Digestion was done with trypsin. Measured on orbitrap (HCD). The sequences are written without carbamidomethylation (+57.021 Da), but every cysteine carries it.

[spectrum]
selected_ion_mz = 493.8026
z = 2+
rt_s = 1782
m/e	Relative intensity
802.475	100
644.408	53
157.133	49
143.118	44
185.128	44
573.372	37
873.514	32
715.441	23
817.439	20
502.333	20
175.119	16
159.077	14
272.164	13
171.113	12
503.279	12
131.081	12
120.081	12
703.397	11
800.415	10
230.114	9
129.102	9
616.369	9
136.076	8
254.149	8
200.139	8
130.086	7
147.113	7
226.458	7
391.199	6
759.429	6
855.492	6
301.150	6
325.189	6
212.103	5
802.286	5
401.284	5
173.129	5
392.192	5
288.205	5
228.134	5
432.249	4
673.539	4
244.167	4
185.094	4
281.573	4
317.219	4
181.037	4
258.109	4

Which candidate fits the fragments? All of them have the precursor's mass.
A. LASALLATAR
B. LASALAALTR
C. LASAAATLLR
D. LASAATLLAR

Answer: C, LASAAATLLR.

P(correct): 99%
Fragment ions:
| m/z | ion |
|---|---|
| 131.081 | int(AS-CO) |
| 157.133 | a2 |
| 159.077 | int(AS) |
| 175.119 | y1 |
| 185.128 | b2 |
| 212.103 | int(ASA-H2O) |
| 230.114 | int(ASA) |
| 244.167 | a3 |
| 254.149 | b3-H2O |
| 272.164 | b3 |
| 288.205 | y2 |
| 301.150 | int(ASAA) |
| 325.189 | b4-H2O |
| 401.284 | y3 |
| 502.333 | y4 |
| 573.372 | y5 |
| 644.408 | y6 |
| 715.441 | y7 |
| 802.475 | y8 |
| 873.514 | y9 |